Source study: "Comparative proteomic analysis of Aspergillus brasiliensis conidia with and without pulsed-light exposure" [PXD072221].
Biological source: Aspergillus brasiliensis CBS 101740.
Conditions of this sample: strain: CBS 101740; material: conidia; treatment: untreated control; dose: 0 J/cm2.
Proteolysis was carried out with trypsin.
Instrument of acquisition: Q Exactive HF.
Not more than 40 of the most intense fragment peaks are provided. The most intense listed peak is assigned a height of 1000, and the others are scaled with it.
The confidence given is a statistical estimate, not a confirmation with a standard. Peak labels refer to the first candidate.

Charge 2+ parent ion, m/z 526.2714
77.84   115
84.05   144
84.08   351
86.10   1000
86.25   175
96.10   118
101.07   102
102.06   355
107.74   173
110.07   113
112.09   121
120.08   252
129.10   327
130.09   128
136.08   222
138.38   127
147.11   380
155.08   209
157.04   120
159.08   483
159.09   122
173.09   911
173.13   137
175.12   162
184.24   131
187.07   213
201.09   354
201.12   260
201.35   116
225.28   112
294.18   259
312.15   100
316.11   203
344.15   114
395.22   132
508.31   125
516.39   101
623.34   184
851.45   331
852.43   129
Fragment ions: 147.11 y1 +K; 294.18 y2 +F; 395.22 y3 +T; 508.31 y4 +L; 623.34 y5 +D; 851.45 y7 +DI; 201.09 b2 +AE; 316.11 b3 +D; 129.10 y1-H2O; 130.09 y1-NH3; 173.09 a2; 84.05 imm. E-H2O; 84.08 imm. K-NH3; 86.10 imm. L/I; 102.06 imm. E; 120.08 imm. F
Best match: AEDIDLTFK (confidence 0.99)
Modified residues: none; Molecular formula: C47H74N10O17; Monoisotopic mass: 1050.5233 Da; Precursor error: +4.7 ppm; Matched intensity: 59%; Bond coverage: 7 of 8; Taxon: Aspergillus brasiliensis